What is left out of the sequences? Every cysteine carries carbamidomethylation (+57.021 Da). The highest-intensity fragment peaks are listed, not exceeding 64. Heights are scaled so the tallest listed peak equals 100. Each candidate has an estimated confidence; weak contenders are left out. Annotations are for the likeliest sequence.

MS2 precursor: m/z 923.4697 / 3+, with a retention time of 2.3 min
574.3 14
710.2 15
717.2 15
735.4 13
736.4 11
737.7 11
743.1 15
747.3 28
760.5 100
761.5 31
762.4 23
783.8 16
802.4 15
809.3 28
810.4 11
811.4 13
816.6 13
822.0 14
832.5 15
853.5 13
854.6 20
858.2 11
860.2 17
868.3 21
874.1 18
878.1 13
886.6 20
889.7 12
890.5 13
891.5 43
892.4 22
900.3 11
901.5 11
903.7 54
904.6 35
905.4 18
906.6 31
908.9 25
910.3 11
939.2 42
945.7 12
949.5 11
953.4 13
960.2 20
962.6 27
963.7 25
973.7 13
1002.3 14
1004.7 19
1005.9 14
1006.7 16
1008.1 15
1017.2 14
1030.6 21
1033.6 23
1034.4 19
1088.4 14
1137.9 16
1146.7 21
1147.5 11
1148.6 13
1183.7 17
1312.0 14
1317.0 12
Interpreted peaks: y7 at 760.5, y7 isotope at 761.5, b14^2+ at 811.4, y8 at 891.5, y8 isotope at 892.4, b16^2+ at 903.7, b17^2+ at 939.2, y9 at 962.6, b18^2+ at 1004.7, y10 at 1033.6, y10 isotope at 1034.4, y11 at 1146.7, y11 isotope at 1147.5
Proposed peptides:
  EVDWTQLDHVIDAVIAAMPQFAGIK via the M+1 peak [70%]
  EVDWTQLDHVIDAVIAAMPQ(deam)FAGIK [10%]

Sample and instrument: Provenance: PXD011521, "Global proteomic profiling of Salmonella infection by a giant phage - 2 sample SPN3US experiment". Enzyme used for proteolysis: trypsin. Source instrument: LTQ Orbitrap Velos. Fragment tolerance: 0.5 m/z.